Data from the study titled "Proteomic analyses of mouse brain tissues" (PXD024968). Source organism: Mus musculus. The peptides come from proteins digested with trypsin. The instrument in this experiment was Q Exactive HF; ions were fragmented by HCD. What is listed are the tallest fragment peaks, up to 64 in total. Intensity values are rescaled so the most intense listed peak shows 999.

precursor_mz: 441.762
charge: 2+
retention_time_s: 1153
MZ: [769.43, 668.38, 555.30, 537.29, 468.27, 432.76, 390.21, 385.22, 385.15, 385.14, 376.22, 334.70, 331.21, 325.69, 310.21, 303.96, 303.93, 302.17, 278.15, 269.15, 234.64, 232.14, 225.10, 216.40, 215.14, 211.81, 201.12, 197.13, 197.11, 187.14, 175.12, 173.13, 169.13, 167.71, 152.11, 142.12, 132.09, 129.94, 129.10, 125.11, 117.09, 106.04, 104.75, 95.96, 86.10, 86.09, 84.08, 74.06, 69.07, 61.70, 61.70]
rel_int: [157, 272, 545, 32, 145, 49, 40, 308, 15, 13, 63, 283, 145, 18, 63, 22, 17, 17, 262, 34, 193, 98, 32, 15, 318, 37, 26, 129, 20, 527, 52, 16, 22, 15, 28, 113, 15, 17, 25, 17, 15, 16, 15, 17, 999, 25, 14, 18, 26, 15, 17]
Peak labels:
ion	m/z
y1	175.12
y2	232.14
y3	331.21
y4	468.27
y4 2+	234.64
y5	555.30
y5 2+	278.15
y6	668.38
y6 2+	334.70
y7	769.43
y7 2+	385.22
b2	215.14
y5-H2O	537.29
y5-H2O 2+	269.15
y6-H2O 2+	325.69
y7-H2O 2+	376.22
b2-H2O	197.13
b3-H2O	310.21
a2	187.14
precursor-H2O 2+	432.76
IS-CO internal	173.13
IS internal	201.12
SH internal	225.10
TIS internal	302.17
imm T	74.06
imm L/I	86.10
ID: ITISHVGR
How sure: 0.99
Modifications: none
Elemental formula: C38H67N13O11
Theoretical neutral mass: 881.5083 Da
Explained intensity: 89%
Backbone bonds with an ion: 7 of 7
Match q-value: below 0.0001
Species: Mus musculus
Observed mass: 881.509 Da